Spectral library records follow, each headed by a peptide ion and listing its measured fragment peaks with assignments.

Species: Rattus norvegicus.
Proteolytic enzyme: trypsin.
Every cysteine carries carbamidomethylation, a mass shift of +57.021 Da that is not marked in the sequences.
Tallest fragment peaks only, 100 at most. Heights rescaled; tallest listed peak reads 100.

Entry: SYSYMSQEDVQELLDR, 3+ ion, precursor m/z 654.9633
101.0713 <17> Imm-Q
102.0553 <8> Imm-E
104.0532 <11> Imm-M
105.0662 <6>
107.0492 <2>
110.0714 <6>
112.0870 <3> Imm-R-NH3
116.0707 <3>
119.0493 <3>
120.0809 <10>
129.0659 <3>
129.1023 <7>
130.0862 <4>
136.0756 <64> Imm-Y
147.1127 <5>
157.1081 <2> y1-H2O
158.0925 <5> y1-NH3
159.0913 <5>
160.0755 <5>
175.1189 <47> y1
178.0861 <11>
181.0606 <5>
187.1078 <7>
199.0713 <4>
199.1805 <3>
212.1027 <3>
215.1389 <3> internal-EL-CO
216.0979 <14> internal-SQ
219.0796 <3> internal-MS
219.1125 <3>
223.1075 <100> a2
227.0659 <3> internal-ED-H2O
228.1342 <4> internal-VQ
230.1133 <3> internal-QE-CO
235.1439 <27>
240.0979 <4> internal-QE-H2O
241.0816 <7>
243.1335 <3> internal-EL
245.0762 <3> internal-ED
251.1024 <35> b2
251.1216 <2>
251.1496 <3>
258.1083 <10> internal-QE
261.1232 <2>
263.1386 <12>
267.1158 <3>
273.1191 <8> y2-NH3
285.1344 <3>
289.1178 <2>
290.1457 <15> y2
294.1808 <5>
320.1240 <17> b3-H2O
328.1138 <3>
337.1209 <2>
338.1346 <9> b3
345.1399 <4> internal-SQE
355.1246 <2> internal-QED-H2O
356.1086 <2>
364.1321 <2> internal-SYM-H2O
371.1916 <3> internal-QEL
373.1349 <3> internal-QED
378.2058 <4> y6-H2O++
382.1427 <4> internal-SYM
386.2026 <3> y3-NH3
386.2281 <4>
398.2176 <3>
403.2295 <20> y3
408.2243 <4>
416.1747 <8>
425.1292 <2>
443.1393 <4>
451.1640 <2>
455.1945 <5>
459.7629 <3>
460.1672 <6> internal-SQED
469.1755 <2> internal-SYMS
473.2033 <3>
483.1869 <8> b4-H2O
516.3138 <24> y4
521.3072 <5>
529.2586 <5>
556.2390 <2>
591.2063 <2>
625.3459 <2>
627.3448 <6> y5-H2O
632.2386 <2> b5
634.3887 <6>
642.3407 <2>
645.3561 <26> y5
755.4034 <4> y6-H2O
756.3880 <15> y6-NH3
771.4523 <4>
773.4139 <24> y6
837.4421 <3>
872.4843 <8> y7
918.5151 <3>
987.5106 <8> y8
1049.5557 <5>
1116.5535 <6> y9
1331.6351 <3> y11
Confidence in the match: almost certain